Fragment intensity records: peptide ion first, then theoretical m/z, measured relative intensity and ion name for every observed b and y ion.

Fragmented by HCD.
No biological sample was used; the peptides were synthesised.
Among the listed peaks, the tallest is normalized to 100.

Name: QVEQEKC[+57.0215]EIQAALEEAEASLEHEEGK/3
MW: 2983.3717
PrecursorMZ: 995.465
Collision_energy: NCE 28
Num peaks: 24
204.134 42 y2
228.134 41 b2
333.177 25 y3
357.177 21 b3
599.278 65 y5
600.281 30 y11^2+
614.278 25 b5
636.798 29 b10^2+
664.802 41 y12^2+
672.317 48 b11^2+
707.835 66 b12^2+
728.321 43 y6
729.323 22 y13^2+
828.898 32 b14^2+
841.405 24 y7
856.902 23 y16^2+
928.437 99 y8
999.474 75 y9
1128.517 100 y10
1144.530 27 b9
1199.554 58 y11
1328.596 55 y12
1457.639 43 y13
1570.723 28 y14

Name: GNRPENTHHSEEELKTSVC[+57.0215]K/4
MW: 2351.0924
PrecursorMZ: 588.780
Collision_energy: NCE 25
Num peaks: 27
147.113 12 y1
307.143 6 y2
328.173 5 b3
361.697 11 y6^2+
418.239 68 y7^2+
453.712 22 b8^2+
482.760 9 y8^2+
482.901 10 y12^3+
506.550 6 b13^3+
522.242 15 b9^2+
547.282 12 y9^2+
554.268 6 b5
565.758 9 b10^2+
594.292 55 y5
600.284 14 y15^3+
620.626 8 b16^3+
630.279 10 b11^2+
655.319 21 y11^2+
682.659 6 b18^3+
694.801 15 b12^2+
723.848 40 y12^2+
736.003 6 b19^3+
759.322 100 b13^2+
769.359 11 b7
815.864 55 b14^2+
879.911 8 b15^2+
906.418 12 b8

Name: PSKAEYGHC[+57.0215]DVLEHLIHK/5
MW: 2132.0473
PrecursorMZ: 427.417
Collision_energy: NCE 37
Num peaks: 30
147.113 52 y1
157.097 34 b3^2+
185.092 21 b2
284.172 100 y2
290.808 6 b8^3+
313.187 15 b3
324.203 14 y5^2+
382.494 43 b10^3+
384.224 11 b4
397.256 37 y3
435.709 21 b8^2+
445.266 7 y7^2+
494.801 3 y8^2+
510.340 29 y4
513.267 7 b5
515.724 7 b9^2+
541.912 3 b14^3+
573.238 78 b10^2+
622.772 32 b11^2+
647.399 16 y5
676.330 4 b6
679.314 8 b12^2+
729.370 4 y12^2+
733.352 3 b7
743.835 4 b13^2+
776.441 11 y6
870.410 3 b8
889.525 8 y7
1145.468 5 b10
1263.651 3 y10

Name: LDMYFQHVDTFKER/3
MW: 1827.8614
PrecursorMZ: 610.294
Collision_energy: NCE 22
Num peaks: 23
175.119 5 y1
229.118 38 b2
304.162 1 y2
340.690 6 y5^2+
360.159 11 b3
398.203 2 y6^2+
432.257 2 y3
447.738 3 y7^2+
516.267 11 y8^2+
523.222 4 b4
580.296 11 y9^2+
653.831 56 y10^2+
670.291 2 b5
680.373 4 y5
735.362 59 y11^2+
795.400 5 y6
798.349 2 b6
800.882 100 y12^2+
827.882 3 b13^2+
858.396 66 y13^2+
894.468 4 y7
1031.527 3 y8
1149.503 2 b9

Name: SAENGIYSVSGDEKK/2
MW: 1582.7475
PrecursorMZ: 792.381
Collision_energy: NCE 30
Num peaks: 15
147.113 24 y1
159.076 15 b2
275.208 6 y2
288.119 7 b3
459.183 17 b5
576.299 8 y5
648.825 9 y12^2+
663.331 24 y6
713.346 20 y13^2+
762.399 9 y7
849.431 47 y8
1012.495 100 y9
1125.579 16 y10
1182.600 24 y11
1296.643 16 y12

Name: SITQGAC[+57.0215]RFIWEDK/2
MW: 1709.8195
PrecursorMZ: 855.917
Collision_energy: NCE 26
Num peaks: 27
147.113 29 y1
201.123 18 b2
262.140 80 y2
302.171 7 b3
391.182 28 y3
577.262 81 y4
641.306 7 y10^2+
660.830 3 b11^2+
690.346 11 y5
705.335 18 y11^2+
725.351 7 b12^2+
755.859 100 y12^2+
782.864 7 b13^2+
812.401 8 y13^2+
837.414 12 y6
874.420 9 b8
993.515 7 y7
1021.488 16 b9
1134.572 82 b10
1153.546 16 y8
1224.583 8 y9
1281.604 23 y10
1320.652 38 b11
1409.663 9 y11
1449.694 39 b12
1510.711 7 y12
1564.721 20 b13

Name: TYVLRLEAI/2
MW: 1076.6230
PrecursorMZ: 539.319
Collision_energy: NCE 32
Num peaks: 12
132.102 14 y1
203.139 8 y2
265.118 28 b2
364.187 4 b3
601.367 11 y5
633.372 4 b5
714.451 35 y6
746.456 2 b6
813.519 100 y7
875.499 19 b7
946.536 10 b8
976.583 8 y8

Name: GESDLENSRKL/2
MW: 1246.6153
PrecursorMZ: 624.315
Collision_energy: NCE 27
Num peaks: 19
187.071 32 b2
260.197 8 y2
274.103 10 b3
389.130 20 b4
416.298 5 y3
430.253 26 y7^2+
487.767 19 y8^2+
502.214 13 b5
503.330 11 y4
531.283 100 y9^2+
558.768 11 b10^2+
595.804 10 y10^2+
617.373 48 y5
631.257 9 b6
746.416 58 y6
859.500 31 y7
974.527 15 y8
988.433 10 b9
1061.559 30 y9

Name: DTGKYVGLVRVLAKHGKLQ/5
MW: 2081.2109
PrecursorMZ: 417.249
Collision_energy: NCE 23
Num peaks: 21
147.076 1 y1
217.082 10 b2
260.160 1 y2
261.161 1 y7^3+
291.672 15 y5^2+
332.669 1 b6^2+
391.238 1 y7^2+
402.198 3 b4
416.935 8 y11^3+
445.277 3 y4
447.780 1 y8^2+
454.630 8 y12^3+
473.637 100 y13^3+
506.659 12 y14^3+
561.014 16 y15^3+
565.262 9 b5
582.336 4 y5
624.899 1 y11^2+
664.330 1 b6
709.951 4 y13^2+
759.486 1 y14^2+

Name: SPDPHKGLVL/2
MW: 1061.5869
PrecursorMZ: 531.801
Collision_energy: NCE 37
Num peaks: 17
132.102 56 y1
185.092 100 b2
231.170 32 y2
300.119 78 b3
360.177 13 b7^2+
382.245 33 y7^2+
416.719 31 b8^2+
466.253 8 b9^2+
529.371 48 y5
534.231 10 b5
662.326 18 b6
666.430 34 y6
719.347 24 b7
763.482 81 y7
832.431 50 b8
878.509 8 y8
931.500 7 b9

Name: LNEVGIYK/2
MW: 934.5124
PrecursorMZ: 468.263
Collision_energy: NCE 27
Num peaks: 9
147.113 38 y1
228.134 41 b2
310.176 39 y2
357.177 12 b3
411.721 9 y7^2+
480.282 68 y4
579.350 34 y5
708.393 85 y6
822.436 100 y7